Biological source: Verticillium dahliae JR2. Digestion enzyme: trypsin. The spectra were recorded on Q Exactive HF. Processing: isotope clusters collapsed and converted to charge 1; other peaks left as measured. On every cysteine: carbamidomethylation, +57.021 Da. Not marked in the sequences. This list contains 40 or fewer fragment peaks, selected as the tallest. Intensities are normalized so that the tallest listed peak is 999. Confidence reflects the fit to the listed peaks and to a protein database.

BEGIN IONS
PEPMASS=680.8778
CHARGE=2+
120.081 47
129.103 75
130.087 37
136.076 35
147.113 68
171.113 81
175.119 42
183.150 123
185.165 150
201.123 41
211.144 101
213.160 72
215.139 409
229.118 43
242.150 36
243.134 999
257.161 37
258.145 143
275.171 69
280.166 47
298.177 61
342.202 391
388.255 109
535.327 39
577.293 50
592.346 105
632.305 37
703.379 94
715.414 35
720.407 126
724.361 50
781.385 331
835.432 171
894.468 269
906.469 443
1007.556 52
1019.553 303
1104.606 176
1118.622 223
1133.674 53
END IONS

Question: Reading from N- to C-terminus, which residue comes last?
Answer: The residue is lysine (K).

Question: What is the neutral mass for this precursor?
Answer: M = (m/z − 1.00728) × 2 = 1359.741 Da.

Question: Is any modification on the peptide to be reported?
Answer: Nope.

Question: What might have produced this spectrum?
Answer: IEVIADQGFLQK 99%

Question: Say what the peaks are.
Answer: Imm-F (120.081); y1-H2O (129.103); y1-NH3 (130.087); y1 (147.113); VI-CO internal (185.165); EV-CO internal (201.123); VI internal (213.160); a2 (215.139); EV internal (229.118); LQ internal (242.150); b2 (243.134); y2-H2O (257.161); y2-NH3 (258.145); y2 (275.171); b3 (342.202); y3 (388.255); y4 (535.327); y5 (592.346); y6-NH3 (703.379); y6 (720.407); y7 (835.432); y8 (906.469); y9 (1019.553); y10 (1118.622)

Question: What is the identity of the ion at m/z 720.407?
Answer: The annotation at m/z 720.407 is y6, which stands for the last 6 residues (QGFLQK), charge 1+.

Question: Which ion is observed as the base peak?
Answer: That peak, m/z 243.134, is b2: the first 2 residues (IE), charge 1+.

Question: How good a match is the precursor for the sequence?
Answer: Taking 680.8772 as the calculated m/z, the error equals +0.9 ppm.

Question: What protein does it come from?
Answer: NAD-specific glutamate dehydrogenase (VDGE_05703, A0A444S7R6), residues 267 to 278; number of other genes with the same peptide: 1.